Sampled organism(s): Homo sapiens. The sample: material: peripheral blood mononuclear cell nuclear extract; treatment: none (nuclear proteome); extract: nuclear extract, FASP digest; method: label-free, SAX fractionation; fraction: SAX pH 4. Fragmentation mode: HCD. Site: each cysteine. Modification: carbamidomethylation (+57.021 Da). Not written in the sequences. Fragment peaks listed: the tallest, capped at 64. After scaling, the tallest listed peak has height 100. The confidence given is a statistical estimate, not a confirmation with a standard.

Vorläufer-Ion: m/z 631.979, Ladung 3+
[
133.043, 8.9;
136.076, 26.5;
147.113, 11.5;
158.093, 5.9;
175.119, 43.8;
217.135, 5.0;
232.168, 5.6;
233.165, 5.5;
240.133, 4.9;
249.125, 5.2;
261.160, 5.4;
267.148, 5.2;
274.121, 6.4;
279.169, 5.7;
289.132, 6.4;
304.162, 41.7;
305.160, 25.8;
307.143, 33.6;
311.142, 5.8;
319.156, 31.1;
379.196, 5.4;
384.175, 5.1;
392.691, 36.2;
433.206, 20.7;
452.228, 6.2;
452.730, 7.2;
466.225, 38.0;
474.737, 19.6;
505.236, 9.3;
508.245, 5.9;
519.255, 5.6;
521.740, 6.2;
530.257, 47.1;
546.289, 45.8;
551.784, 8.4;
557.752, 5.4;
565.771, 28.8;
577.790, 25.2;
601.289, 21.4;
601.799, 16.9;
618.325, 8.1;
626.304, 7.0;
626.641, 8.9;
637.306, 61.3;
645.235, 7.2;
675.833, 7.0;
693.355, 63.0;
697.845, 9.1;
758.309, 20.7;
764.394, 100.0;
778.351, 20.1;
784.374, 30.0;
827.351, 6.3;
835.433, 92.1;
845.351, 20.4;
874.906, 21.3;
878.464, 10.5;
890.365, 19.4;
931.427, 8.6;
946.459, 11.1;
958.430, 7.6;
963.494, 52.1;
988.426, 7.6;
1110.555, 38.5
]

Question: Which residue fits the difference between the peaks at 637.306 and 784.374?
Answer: The gap equals 147.068 and corresponds to phenylalanine (F), which has a residue mass of 147.068.

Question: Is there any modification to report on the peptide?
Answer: Nope.

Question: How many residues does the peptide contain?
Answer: Length: 15 residues.

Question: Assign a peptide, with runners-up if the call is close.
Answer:
1. KQQDHFFQAAFLEER, probability 0.99

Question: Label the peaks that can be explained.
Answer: 158.093 -> y1-NH3, 175.119 -> y1, 233.165 -> FL-CO internal, 240.133 -> b2-NH3, 261.160 -> FL internal, 304.162 -> y2, 319.156 -> b5++, 384.175 -> b6-NH3++, 392.691 -> b6++, 433.206 -> y3, 466.225 -> b7++, 521.740 -> b8-NH3++, 530.257 -> b8++, 546.289 -> y4, 565.771 -> b9++, 601.289 -> b10++, 626.304 -> parent-NH3+++, 626.641 -> parent-NH3+++ isotope, 637.306 -> b5, 693.355 -> y5, 697.845 -> y11++, 764.394 -> y6, 784.374 -> b6, 835.433 -> y7, 874.906 -> y14-NH3++, 946.459 -> y8-NH3, 963.494 -> y8, 1110.555 -> y9

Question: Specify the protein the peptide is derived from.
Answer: Pleckstrin (PLEK, P08567), residues 75 to 89.